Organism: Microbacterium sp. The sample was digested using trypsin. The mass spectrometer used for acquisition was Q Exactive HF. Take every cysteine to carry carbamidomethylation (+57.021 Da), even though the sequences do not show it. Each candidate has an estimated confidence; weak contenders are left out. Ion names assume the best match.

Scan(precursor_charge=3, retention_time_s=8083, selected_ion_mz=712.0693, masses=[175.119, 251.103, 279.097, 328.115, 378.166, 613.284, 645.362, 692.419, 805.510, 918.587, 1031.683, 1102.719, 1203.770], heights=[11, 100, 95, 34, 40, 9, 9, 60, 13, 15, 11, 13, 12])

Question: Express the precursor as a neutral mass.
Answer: Neutral mass: 2133.186 Da; formula: (m/z − 1.00728) × 3.

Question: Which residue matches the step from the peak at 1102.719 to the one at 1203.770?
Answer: Gap: 101.051 | Match: threonine (T) | Residue mass: 101.048

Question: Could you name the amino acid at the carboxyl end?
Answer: R (arginine).

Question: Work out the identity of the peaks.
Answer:
* 175.119 = y1 +R
* 692.419 = y6
* 805.510 = y7 +I
* 918.587 = y8 +L
* 1031.683 = y9 +L
* 1102.719 = y10 +A
* 1203.770 = y11 +T
* 279.097 = b2 +DY
* 378.166 = b3 +V
* 251.103 = a2
* 328.115 = int PDD
* 613.284 = int PDDITA

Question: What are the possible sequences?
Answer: DYVIPDDITALLIPVLAHR - 99%

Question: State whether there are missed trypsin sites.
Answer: It has none.

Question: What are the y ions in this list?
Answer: y1, y6, y7, y8, y9, y10 and y11.